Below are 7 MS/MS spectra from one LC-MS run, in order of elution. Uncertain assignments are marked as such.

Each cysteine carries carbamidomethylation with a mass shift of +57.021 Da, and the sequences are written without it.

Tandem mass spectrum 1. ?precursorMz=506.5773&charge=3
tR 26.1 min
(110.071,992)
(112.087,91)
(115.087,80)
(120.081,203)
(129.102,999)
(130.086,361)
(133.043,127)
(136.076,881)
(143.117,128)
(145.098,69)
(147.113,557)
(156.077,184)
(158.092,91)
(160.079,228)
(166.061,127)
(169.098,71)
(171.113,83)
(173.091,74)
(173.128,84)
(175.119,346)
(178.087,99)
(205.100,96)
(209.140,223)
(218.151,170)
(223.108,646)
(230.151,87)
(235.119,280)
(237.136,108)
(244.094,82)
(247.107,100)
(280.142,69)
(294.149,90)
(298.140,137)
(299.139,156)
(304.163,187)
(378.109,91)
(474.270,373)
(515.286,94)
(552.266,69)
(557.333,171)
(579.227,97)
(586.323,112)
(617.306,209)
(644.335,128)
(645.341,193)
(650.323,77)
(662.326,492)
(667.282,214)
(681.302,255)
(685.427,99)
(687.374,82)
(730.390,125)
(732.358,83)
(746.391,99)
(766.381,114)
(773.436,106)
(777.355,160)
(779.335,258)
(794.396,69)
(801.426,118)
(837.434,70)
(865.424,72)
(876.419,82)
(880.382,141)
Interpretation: AAHSEGNVTAGLDM[+15.9949]K with an M+1 precursor [toss-up]
Fragment assignments:
* 110.071 = immonium H
* 115.087 = a(2)
* 129.102 = y(1)-H2O
* 130.086 = y(1)-NH3
* 147.113 = y(1)
* 230.151 = y(2)-CH4SO
* 280.142 = b(3)
* 294.149 = y(2)
* 515.286 = y(5)-CH4SO
* 586.323 = y(6)-CH4SO
* 650.323 = y(6)
* 667.282 = b(7)
* 687.374 = y(7)-CH4SO

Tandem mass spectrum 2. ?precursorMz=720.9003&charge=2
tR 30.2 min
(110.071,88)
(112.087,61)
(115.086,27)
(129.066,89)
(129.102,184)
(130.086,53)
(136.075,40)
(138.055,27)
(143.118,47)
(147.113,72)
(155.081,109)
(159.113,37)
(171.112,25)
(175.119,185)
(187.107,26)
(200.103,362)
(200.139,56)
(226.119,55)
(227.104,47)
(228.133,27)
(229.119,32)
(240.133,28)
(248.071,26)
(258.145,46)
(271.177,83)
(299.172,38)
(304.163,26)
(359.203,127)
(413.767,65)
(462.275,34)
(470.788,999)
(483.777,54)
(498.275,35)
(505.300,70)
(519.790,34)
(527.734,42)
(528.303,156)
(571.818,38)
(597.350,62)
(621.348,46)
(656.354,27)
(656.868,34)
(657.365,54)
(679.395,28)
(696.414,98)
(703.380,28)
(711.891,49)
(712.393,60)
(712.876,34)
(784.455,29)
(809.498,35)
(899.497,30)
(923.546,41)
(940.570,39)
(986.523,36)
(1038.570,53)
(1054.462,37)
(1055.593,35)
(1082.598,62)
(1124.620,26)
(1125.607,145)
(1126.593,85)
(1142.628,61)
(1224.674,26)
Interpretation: GAAVSN[+0.9840]NIVVRPSR [near certain]
Molecular formula: C60H105N21O20; Precursor error: +1.1 ppm; Protein: Neuronal cell adhesion molecule (NRCAM, A0A5F9DCZ1); Species: Oryctolagus cuniculus; Order not fixed by the main ion series: G1-A2, I8-R11, P12-S13
Fragment assignments:
* 112.087 = immonium R-NH3
* 129.066 = b(2)
* 143.118 = internal-AV-CO
* 159.113 = internal-VS-CO
* 171.112 = internal-AV
* 175.119 = y(1)
* 187.107 = internal-VS
* 200.103 = b(3)
* 200.139 = internal-NI-CO
* 228.133 = internal-NI
* 240.133 = internal-AVS-H2O
* 258.145 = internal-AVS
* 271.177 = a(4)
* 299.172 = b(4)
* 359.203 = y(3)
* 413.767 = y(7)²⁺
* 462.275 = y(8)-NH3²⁺
* 470.788 = y(8)²⁺
* 498.275 = y(4)-NH3
* 519.790 = y(9)-NH3²⁺
* 528.303 = y(9)²⁺
* 571.818 = y(10)²⁺
* 597.350 = y(5)-NH3
* 621.348 = y(11)²⁺
* 656.868 = y(12)²⁺
* 657.365 = y(12)²⁺ 13C
* 696.414 = y(6)-NH3
* 711.891 = precursor-H2O²⁺
* 712.393 = precursor-NH3²⁺
* 809.498 = y(7)-NH3
* 923.546 = y(8)-NH3
* 940.570 = y(8)
* 1038.570 = y(9)-NH3
* 1055.593 = y(9)
* 1082.598 = b(11)
* 1124.620 = y(10)-H2O
* 1125.607 = y(10)-NH3
* 1142.628 = y(10)
* 1224.674 = y(11)-NH3

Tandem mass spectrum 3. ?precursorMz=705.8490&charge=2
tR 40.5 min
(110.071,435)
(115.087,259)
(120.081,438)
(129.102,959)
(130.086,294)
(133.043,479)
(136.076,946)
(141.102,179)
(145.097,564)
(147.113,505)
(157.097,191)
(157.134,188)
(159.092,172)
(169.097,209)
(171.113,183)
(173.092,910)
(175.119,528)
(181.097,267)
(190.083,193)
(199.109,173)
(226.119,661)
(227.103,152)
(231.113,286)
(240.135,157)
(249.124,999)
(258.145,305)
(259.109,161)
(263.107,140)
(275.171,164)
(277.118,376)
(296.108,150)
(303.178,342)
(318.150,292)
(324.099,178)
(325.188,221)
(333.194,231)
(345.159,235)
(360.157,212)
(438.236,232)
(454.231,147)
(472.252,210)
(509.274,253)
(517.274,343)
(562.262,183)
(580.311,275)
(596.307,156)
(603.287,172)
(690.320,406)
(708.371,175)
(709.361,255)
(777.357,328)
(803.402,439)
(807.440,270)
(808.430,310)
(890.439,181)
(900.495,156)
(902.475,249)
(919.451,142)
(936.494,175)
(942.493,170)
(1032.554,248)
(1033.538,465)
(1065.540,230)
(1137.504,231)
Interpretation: EFTPQ[+0.9840]VQAAYQK [toss-up]; EFTPQVQ[+0.9840]AAYQK [toss-up]
Same sequence; the site is what is uncertain.
Fragment assignments for the first candidate:
* 120.081 = immonium F
* 129.102 = y(1)-H2O
* 130.086 = y(1)-NH3
* 136.076 = immonium Y
* 147.113 = y(1)
* 249.124 = a(2)
* 258.145 = y(2)-NH3
* 259.109 = b(2)-H2O
* 275.171 = y(2)
* 277.118 = b(2)
* 360.157 = b(3)-H2O
* 438.236 = y(3)
* 454.231 = internal-PQ[+0.9840]VQ
* 509.274 = y(4)
* 517.274 = y(9)²⁺
* 580.311 = y(5)
* 596.307 = internal-PQ[+0.9840]VQAA
* 708.371 = y(6)
* 807.440 = y(7)
* 919.451 = y(8)-NH3
* 936.494 = y(8)
* 1033.538 = y(9)

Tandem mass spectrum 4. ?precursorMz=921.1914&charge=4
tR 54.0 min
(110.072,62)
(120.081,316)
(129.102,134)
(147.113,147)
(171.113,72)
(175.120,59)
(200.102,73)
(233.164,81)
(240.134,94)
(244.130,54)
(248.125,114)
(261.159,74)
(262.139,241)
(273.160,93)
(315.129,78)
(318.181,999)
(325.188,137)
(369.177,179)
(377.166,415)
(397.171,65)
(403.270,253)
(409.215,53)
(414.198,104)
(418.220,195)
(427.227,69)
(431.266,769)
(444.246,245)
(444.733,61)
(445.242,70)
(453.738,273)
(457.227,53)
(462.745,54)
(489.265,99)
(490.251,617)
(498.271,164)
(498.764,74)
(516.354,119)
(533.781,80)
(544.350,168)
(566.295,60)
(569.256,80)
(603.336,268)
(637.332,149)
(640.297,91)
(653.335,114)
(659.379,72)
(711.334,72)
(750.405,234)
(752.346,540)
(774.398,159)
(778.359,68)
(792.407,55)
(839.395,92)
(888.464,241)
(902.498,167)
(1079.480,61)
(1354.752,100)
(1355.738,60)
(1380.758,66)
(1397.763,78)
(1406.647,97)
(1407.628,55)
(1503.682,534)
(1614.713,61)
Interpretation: QADVPAAVTAAAATTPAAEEAAAQPPTETAESSQAEEK with an M+1 precursor [toss-up]
Fragment assignments:
* 129.102 = y(1)-H2O
* 147.113 = y(1)
* 200.102 = b(2)
* 315.129 = b(3)
* 397.171 = b(4)-NH3
* 414.198 = b(4)
* 653.335 = b(7)
* 752.346 = y(14)²⁺
* 778.359 = y(7)
* 1079.480 = y(10)
* 1406.647 = y(13)
* 1503.682 = y(14)
* 1614.713 = y(15)-NH3

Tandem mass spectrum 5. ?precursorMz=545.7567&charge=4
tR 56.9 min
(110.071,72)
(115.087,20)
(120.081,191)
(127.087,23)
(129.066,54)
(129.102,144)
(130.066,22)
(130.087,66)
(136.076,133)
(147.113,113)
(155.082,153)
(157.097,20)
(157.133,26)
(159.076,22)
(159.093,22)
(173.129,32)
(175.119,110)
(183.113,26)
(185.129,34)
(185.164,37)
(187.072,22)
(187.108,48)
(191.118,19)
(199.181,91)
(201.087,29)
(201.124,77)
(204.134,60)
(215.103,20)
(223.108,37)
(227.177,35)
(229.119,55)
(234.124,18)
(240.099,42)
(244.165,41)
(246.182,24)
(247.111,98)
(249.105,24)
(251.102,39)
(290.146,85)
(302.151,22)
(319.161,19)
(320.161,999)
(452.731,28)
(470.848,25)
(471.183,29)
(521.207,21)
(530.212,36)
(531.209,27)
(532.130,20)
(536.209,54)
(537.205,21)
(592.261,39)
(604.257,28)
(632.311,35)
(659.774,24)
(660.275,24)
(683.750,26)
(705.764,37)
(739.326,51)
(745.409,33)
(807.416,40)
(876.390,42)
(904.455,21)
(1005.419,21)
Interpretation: VKEGMSIVEAMEHFGSEN[+0.9840]GK [very likely]
Molecular formula: C92H146N24O33S2; Precursor error: +2.4 ppm; Order not fixed by the main ion series: V1-S6, I7-E9, A10-M11, G15-E17
Fragment assignments:
* 110.071 = immonium H
* 120.081 = immonium F
* 129.102 = y(1)-H2O
* 130.087 = y(1)-NH3
* 147.113 = y(1)
* 187.108 = y(2)-NH3
* 204.134 = y(2)
* 319.161 = y(3)
* 592.261 = y(6)
* 604.257 = y(11)²⁺
* 632.311 = b(6)
* 659.774 = y(12)-H2O²⁺
* 660.275 = y(12)-H2O²⁺ 13C
* 739.326 = y(7)
* 876.390 = y(8)
* 1005.419 = y(9)

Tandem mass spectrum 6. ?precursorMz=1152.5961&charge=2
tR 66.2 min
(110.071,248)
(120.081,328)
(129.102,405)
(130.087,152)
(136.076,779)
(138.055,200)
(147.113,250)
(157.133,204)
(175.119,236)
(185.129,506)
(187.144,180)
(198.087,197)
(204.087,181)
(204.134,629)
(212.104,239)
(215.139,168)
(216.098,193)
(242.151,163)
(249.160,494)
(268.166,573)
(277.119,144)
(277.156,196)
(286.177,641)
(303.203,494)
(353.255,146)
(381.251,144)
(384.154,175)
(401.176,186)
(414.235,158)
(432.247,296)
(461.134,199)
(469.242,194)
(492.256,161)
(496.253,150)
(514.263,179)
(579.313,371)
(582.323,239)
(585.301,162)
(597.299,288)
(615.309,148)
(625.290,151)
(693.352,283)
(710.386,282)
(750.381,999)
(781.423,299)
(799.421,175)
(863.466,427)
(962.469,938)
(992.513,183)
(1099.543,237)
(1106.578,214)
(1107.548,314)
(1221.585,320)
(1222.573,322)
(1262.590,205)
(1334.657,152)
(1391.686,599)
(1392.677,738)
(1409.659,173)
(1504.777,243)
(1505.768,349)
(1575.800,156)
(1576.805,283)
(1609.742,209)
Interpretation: LATLGGSQALGLDNEIGNFEVGK with an M+1 precursor [near certain]
Molecular formula: C100H163N27O35; Protein: Guanine deaminase (GDA, G1T386); Species: Oryctolagus cuniculus; Order not fixed by the main ion series: L1-A2, L4-Q8, D13-N14
Fragment assignments:
* 120.081 = immonium F
* 129.102 = y(1)-H2O
* 130.087 = y(1)-NH3
* 147.113 = y(1)
* 157.133 = a(2)
* 185.129 = b(2)
* 187.144 = internal-TL-CO
* 198.087 = internal-SQ-H2O
* 204.134 = y(2)
* 215.139 = internal-TL
* 216.098 = internal-SQ
* 242.151 = internal-ALG
* 268.166 = b(3)-H2O
* 277.119 = internal-FE
* 286.177 = b(3)
* 303.203 = y(3)
* 381.251 = b(4)-H2O
* 414.235 = y(4)-H2O
* 432.247 = y(4)
* 579.313 = y(5)
* 582.323 = b(7)-H2O
* 693.352 = y(6)
* 710.386 = b(8)-H2O
* 750.381 = y(7)
* 781.423 = b(9)-H2O
* 799.421 = b(9)
* 863.466 = y(8)
* 992.513 = y(9)
* 1221.585 = y(11)
* 1334.657 = y(12)
* 1391.686 = y(13)
* 1504.777 = y(14)
* 1505.768 = y(14) 13C
* 1575.800 = y(15)
* 1576.805 = y(15) 13C

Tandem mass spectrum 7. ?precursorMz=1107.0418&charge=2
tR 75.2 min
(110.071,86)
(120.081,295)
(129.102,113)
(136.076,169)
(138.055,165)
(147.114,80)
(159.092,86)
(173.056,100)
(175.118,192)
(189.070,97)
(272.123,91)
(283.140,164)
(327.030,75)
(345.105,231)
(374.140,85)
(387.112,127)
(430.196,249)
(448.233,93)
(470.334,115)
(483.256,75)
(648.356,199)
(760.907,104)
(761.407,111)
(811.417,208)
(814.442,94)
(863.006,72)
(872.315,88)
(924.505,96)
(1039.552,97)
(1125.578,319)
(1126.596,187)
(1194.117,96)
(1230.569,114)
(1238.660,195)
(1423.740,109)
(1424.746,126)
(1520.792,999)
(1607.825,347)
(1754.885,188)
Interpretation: DGDGIFSPGGAISNLYSIMAAR with an M+1 precursor [near certain]
Molecular formula: C96H150N26O32S; Protein: Glutamate decarboxylase 1 (GAD1, A0A5F9CPD3); Species: Oryctolagus cuniculus; Order not fixed by the main ion series: D1-G2, D3-G4, G9-A11, S13-N14, S17-I18, M19-A21
Fragment assignments:
* 120.081 = immonium F
* 136.076 = immonium Y
* 173.056 = b(2)
* 175.118 = y(1)
* 283.140 = internal-PGGA
* 345.105 = b(4)
* 448.233 = y(4)
* 483.256 = internal-PGGAIS
* 648.356 = y(6)
* 760.907 = y(15)²⁺
* 761.407 = y(15)²⁺ 13C
* 811.417 = y(7)
* 924.505 = y(8)
* 1125.578 = y(10)
* 1238.660 = y(11)
* 1423.740 = y(14)
* 1424.746 = y(14) 13C
* 1520.792 = y(15)
* 1607.825 = y(16)
* 1754.885 = y(17)

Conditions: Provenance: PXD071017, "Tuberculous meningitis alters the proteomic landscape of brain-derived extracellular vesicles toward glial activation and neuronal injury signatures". The material is from Oryctolagus cuniculus. Conditions of this sample: material: brain-derived extracellular vesicles. Digestion enzyme: trypsin. The instrument in this experiment was Orbitrap Exploris 240.